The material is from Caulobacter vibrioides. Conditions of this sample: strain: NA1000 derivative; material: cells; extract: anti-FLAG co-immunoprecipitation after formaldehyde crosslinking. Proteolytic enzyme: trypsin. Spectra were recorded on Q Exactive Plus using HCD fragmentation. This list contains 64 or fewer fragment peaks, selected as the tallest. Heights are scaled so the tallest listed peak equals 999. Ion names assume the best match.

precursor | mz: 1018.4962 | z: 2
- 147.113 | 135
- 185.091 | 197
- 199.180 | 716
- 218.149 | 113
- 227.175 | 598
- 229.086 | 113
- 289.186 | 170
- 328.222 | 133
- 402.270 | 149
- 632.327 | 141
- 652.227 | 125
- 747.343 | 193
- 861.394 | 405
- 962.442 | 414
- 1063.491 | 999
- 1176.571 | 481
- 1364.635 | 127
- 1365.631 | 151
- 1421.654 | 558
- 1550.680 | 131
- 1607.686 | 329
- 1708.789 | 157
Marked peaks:
147.113	y1
199.180	a2
218.149	y2
227.175	b2
289.186	y3
328.222	b3
402.270	y4
632.327	y6
747.343	y7
861.394	y8
962.442	y9
1063.491	y10
1176.571	y11
1364.635	y13
1365.631	y13 iso1
1421.654	y14
1550.680	y15
Best candidate: IITTGEGGMITTNDDDLAAK
Certainty: 99%
Mods: none
Calculated monoisotopic mass: 2034.9780 Da
Bond coverage: 15 of 19
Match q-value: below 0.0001
Protein match: GDP-perosamine synthase (per, Q9A9H3)
Species: Caulobacter vibrioides
Neutral mass: 2034.978 Da
Residues the ladder does not order: T4-G5, G8-M9